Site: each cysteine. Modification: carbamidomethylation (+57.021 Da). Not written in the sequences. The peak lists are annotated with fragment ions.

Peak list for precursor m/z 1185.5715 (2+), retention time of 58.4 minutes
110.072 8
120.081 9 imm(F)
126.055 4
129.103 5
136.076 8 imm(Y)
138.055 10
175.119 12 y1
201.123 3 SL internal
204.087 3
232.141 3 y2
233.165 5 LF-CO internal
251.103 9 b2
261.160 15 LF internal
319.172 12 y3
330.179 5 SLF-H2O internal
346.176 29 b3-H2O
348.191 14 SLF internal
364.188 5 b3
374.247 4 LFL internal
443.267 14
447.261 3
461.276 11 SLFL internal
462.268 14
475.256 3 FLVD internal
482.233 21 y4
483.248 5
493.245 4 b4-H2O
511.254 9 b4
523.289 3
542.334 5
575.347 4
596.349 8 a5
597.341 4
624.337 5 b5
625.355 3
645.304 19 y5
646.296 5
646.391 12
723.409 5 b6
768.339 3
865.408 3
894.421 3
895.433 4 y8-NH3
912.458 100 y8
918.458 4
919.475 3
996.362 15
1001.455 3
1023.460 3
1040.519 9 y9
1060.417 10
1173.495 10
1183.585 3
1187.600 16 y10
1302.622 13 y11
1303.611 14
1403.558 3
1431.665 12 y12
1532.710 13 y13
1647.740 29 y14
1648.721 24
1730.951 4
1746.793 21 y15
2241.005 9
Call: YSLFLVDTEDFQPGLYYSGR
Probability correct: 99%
Modified residues: none
Chemical formula: C111H156N24O34
Calculated monoisotopic mass: 2369.1216 Da
Precursor mass error: +2.9 ppm
Protein's organism: Homo sapiens
Neutral mass: 2369.128 Da

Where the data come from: The sample under study is from Homo sapiens. Fragmentation: HCD.